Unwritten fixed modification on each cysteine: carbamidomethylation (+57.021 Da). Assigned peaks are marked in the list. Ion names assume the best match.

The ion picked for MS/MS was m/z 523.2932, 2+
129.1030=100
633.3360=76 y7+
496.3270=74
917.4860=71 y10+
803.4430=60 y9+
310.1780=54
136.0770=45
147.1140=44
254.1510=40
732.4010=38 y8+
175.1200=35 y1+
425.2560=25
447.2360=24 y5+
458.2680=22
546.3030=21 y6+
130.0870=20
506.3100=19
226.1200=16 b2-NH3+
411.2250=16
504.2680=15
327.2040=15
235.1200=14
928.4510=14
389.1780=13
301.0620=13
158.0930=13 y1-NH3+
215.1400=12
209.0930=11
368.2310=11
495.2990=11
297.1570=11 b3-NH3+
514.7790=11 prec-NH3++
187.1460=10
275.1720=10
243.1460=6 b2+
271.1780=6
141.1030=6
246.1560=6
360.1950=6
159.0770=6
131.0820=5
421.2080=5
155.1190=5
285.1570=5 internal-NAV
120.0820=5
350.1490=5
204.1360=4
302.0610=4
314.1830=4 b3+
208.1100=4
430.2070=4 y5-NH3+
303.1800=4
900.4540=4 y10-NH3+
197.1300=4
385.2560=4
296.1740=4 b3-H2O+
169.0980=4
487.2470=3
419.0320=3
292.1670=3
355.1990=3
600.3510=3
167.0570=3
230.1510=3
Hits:
* KNAVSVGASGR (high, 99%)
Modifications: none | Chemical formula: C42H76N16O15 | Theoretical neutral mass: 1044.5676 Da | Precursor mass error: +4.1 ppm | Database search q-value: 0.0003 | Order taken from the database: G7-G10

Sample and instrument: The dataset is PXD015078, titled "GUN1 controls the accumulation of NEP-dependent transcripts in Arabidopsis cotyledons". The sample was obtained from Arabidopsis thaliana. The sample: strain: Col-0; genotype: wild type; material: seedlings (cotyledons); treatment: lincomycin; time: 6 days after sowing; extract: soluble protein fraction. Proteins were proteolysed with trypsin. Mass spectrometer: Q Exactive.